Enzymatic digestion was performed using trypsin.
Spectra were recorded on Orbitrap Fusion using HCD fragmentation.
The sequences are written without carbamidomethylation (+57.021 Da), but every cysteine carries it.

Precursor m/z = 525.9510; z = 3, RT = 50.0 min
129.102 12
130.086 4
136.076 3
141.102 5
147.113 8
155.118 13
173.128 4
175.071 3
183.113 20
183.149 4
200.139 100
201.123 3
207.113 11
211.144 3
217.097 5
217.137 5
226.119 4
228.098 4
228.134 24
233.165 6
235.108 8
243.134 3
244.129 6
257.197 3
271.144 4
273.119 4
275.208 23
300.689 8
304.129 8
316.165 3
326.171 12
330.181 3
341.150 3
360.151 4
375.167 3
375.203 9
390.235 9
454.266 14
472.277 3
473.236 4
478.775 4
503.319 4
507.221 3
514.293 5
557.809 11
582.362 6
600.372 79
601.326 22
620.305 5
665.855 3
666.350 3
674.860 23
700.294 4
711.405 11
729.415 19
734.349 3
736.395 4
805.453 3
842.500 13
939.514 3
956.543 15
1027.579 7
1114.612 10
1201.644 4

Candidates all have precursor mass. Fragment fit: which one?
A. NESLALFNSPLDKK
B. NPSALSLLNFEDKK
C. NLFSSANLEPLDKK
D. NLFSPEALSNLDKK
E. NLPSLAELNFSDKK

The answer is C. How many b and y ions does each candidate match? 6 for A, 4 for B, 21 for C, 11 for D and 5 for E.

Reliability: 0.99
What each peak is:
m/z 129.102: y1-H2O
m/z 130.086: y1-NH3
m/z 147.113: y1
m/z 175.071: int(SS)
m/z 183.149: int(PL-CO)
m/z 200.139: a2
m/z 207.113: int(FS-CO)
m/z 211.144: int(PL)
m/z 217.097: int(FS-H2O)
m/z 228.134: b2
m/z 235.108: int(FS)
m/z 243.134: int(LE)
m/z 244.129: int(DK)
m/z 257.197: y2-H2O
m/z 273.119: int(SAN)
m/z 275.208: y2
m/z 300.689: y5^2
m/z 326.171: int(PLD)
m/z 360.151: int(SSAN)
m/z 375.203: b3
m/z 390.235: y3
m/z 454.266: int(PLDK)
m/z 478.775: y8^2
m/z 503.319: y4
m/z 514.293: y9^2
m/z 557.809: y10^2
m/z 582.362: y5-H2O
m/z 600.372: y5
m/z 601.326: y11^2
m/z 620.305: b6
m/z 665.855: y12-H2O^2
m/z 666.350: y12-NH3^2
m/z 674.860: y12^2
m/z 711.405: y6-H2O
m/z 729.415: y6
m/z 734.349: b7
m/z 842.500: y7
m/z 939.514: y8-NH3
m/z 956.543: y8
m/z 1027.579: y9
m/z 1114.612: y10
m/z 1201.644: y11